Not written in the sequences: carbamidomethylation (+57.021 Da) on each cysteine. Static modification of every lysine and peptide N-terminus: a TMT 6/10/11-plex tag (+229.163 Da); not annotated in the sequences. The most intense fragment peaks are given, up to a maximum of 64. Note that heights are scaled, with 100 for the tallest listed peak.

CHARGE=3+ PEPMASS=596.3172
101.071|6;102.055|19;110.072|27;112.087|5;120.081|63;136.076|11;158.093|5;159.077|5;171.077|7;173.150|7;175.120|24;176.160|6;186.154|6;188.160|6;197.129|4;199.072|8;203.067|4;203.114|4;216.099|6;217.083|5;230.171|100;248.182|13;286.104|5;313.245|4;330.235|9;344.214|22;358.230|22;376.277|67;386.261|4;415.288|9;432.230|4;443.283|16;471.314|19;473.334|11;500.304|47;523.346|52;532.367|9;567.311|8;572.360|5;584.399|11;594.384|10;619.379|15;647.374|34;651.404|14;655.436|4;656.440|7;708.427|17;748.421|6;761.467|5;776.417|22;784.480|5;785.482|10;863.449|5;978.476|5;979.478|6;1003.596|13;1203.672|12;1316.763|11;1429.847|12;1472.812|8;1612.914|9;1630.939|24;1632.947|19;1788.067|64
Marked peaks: {"E immonium": 102.055, "F immonium": 120.081, "internal TGG": 216.099, "intact tag": 230.171, "b1": 344.214, "y1": 376.277, "a2": 415.288, "b2": 443.283, "b3": 500.304, "y2": 523.346, "y3": 594.384, "a4": 619.379, "b4": 647.374, "y4": 651.404, "y5": 708.427, "a5": 748.421, "b5": 776.417, "b6": 863.449, "b7": 978.476, "b7 M+1": 979.478}
Hits: {"NVGFESDTGGAFK": "firm, 99%"}
Mods: only the fixed ones
Calculated mass: 1785.9303 Da
Precursor error: -0.3 ppm
Cleavages seen: 12 of 12
Protein's organism: Homo sapiens

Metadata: Biological source: Homo sapiens. Experimental condition: strain: iPSC line with NKX2-1 GFP and SFTPC tdTomato reporters; material: iPSC-derived alveolar epithelial type 2 cells; genotype: doxycycline-inducible KRAS G12D in AAVS1; extract: whole proteome; tmt mix: doxycycline vs vehicle. The protein sample was treated with trypsin for digestion. Mass spectrometer: Q Exactive HF-X. Note that fragments of known charge are reported as if singly charged.